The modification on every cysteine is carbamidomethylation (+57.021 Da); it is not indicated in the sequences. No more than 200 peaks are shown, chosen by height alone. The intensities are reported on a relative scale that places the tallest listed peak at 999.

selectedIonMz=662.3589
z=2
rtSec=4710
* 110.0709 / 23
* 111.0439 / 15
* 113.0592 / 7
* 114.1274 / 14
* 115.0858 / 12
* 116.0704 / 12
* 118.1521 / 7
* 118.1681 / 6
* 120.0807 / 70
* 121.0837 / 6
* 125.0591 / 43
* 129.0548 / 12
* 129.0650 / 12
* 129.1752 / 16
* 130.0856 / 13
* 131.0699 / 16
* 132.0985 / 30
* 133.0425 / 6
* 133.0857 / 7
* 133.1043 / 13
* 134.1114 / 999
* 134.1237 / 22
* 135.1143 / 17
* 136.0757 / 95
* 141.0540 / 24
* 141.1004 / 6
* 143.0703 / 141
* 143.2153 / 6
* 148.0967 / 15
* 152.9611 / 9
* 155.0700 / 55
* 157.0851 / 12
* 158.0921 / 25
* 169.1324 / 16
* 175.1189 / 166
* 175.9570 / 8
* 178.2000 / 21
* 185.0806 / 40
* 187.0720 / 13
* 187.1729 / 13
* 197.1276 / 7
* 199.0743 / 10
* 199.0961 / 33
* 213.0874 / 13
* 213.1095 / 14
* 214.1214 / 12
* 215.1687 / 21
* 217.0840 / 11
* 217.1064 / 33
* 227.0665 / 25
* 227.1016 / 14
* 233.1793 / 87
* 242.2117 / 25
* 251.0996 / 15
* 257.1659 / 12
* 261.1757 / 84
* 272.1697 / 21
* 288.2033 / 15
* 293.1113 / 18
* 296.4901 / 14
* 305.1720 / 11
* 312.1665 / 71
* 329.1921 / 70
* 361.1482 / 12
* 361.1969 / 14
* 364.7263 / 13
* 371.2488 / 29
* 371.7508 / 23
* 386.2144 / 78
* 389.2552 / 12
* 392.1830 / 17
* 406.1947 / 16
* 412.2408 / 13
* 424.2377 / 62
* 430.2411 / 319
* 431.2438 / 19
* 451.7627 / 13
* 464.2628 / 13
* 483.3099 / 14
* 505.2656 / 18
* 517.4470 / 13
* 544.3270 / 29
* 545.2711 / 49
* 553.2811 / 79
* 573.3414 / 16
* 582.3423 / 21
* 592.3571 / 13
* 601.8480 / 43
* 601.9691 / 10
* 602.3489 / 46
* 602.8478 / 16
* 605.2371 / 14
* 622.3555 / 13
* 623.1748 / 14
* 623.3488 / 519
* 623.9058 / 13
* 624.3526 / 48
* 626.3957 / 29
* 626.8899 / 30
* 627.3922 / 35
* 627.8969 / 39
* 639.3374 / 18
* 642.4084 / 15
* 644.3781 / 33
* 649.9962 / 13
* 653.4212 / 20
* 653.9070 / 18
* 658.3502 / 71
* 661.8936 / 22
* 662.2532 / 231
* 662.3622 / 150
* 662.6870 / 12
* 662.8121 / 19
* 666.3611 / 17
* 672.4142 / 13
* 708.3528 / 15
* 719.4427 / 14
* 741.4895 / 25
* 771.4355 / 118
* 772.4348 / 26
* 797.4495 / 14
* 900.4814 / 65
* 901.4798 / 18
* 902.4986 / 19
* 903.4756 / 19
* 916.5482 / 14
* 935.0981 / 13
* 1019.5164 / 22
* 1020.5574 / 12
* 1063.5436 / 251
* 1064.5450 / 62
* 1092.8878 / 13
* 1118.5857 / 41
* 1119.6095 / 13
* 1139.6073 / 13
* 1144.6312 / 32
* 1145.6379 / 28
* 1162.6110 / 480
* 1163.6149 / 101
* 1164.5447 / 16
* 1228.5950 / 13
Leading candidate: (me2+4)-EVYELLDTPGR
P(correct): 90%
Competing matches: none
Mods: a deuterated dimethyl label on the N-terminus | Elemental formula: C59H90[2H]4N14O20 | Monoisotopic mass: 1322.7020 Da | Error: +1.0 ppm | Share of listed intensity explained: 55% | Backbone bonds with an ion: 9 of 10 | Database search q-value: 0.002 | Protein match: Bifunctional phosphoribosylaminoimidazole carboxylase/phosphoribosylaminoimidazole succinocarboxamide synthetase (Paics, Q9DCL9) | Protein positions: 20-30 | Measured neutral mass: 1322.703 Da | Order not shown by the fragments: P9-G10
Annotated peaks: 134.1114 a1 | 135.1143 a1 13C | 136.0757 Y immonium | 158.0921 y1-NH3 | 175.1189 y1 | 217.0840 internal DT | 233.1793 a2 | 261.1757 b2 | 293.1113 internal YE | 312.1665 y3-NH3 | 329.1921 y3 | 392.1830 internal VYE | 406.1947 internal YEL | 424.2377 b3 | 430.2411 y4 | 431.2438 y4 13C | 505.2656 internal VYEL | 545.2711 y5 | 553.2811 b4 | 658.3502 y6 | 662.3622 precursor 2+ | 666.3611 b5 | 771.4355 y7 | 772.4348 y7 13C | 900.4814 y8 | 901.4798 y8 13C | 1063.5436 y9 | 1064.5450 y9 13C | 1162.6110 y10 | 1163.6149 y10 13C

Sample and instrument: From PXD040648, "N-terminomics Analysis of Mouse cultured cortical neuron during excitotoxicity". The sample originates from Mus musculus. Conditions of this sample: strain: C57BL/6; material: primary cortical neurons (embryonic, 7 days in vitro); medium: neurobasal medium with B27; extract: N-terminal peptide enrichment (TAILS); fraction: fraction 1. Digestion: trypsin. Acquisition: HCD on LTQ Orbitrap.